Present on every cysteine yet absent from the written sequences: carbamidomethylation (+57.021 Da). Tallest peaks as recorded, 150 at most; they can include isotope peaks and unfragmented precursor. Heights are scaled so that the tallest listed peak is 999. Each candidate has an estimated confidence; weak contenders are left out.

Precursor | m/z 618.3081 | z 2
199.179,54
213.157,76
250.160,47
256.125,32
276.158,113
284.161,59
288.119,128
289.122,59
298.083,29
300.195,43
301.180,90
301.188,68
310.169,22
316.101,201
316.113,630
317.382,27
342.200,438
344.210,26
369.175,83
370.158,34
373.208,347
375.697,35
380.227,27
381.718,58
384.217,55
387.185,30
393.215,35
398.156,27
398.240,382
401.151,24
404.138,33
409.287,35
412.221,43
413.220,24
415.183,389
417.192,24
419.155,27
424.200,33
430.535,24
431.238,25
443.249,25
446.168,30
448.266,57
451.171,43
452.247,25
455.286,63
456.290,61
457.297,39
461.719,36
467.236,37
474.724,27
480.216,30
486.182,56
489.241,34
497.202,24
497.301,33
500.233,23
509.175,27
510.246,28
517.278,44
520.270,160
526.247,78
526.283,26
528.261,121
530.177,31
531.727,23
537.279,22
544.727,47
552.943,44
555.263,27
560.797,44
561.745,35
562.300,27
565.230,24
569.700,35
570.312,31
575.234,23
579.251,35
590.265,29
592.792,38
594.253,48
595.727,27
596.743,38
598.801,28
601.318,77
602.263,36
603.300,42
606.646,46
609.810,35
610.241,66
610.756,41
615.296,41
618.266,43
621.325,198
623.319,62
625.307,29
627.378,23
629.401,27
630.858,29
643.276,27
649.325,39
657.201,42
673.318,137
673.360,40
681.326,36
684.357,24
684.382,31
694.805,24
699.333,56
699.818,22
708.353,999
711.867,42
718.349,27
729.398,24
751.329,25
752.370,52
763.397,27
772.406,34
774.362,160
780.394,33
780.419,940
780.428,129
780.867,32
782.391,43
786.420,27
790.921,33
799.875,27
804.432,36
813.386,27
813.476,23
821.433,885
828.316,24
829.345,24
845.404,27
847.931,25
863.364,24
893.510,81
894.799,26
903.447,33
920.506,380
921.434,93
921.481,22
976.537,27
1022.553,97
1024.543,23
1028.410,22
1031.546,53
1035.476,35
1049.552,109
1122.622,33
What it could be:
  DAEVISTFPEK, 0.99
Error: -5.2 ppm | Explained intensity: 44% | Cleavages seen: 9 of 10 | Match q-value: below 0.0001 | From protein: Putative uncharacterized protein YHR045W (YHR045W, P38775) | Species: Saccharomyces cerevisiae | Precursor neutral mass: 1234.602 Da | Residues whose order the peaks leave open: E10-K11
Fragment assignments: 708.35 y6 | 821.43 y7 | 316.11 b3 | 342.20 internal EVI | 415.18 b4 | 920.51 y8 | 373.21 y3 | 621.33 y5 | 520.27 y4 | 288.12 a3 | 528.26 b5 | 276.16 y2 | 1049.55 y9 | 289.12 a3 isotope | 1031.55 y9-H2O | 560.80 y10++ | 615.30 b6 | 387.19 a4 | 510.25 b5-H2O | 845.40 b8-H2O | 452.25 y8-NH3++

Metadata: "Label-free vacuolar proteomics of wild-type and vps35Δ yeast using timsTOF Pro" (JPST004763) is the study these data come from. Source organism: Saccharomyces cerevisiae. Sample details: strain: BY4741; material: isolated vacuoles; genotype: vps35 deletion; time: stationary phase. Proteolysis: trypsin. The data come from timsTOF Pro.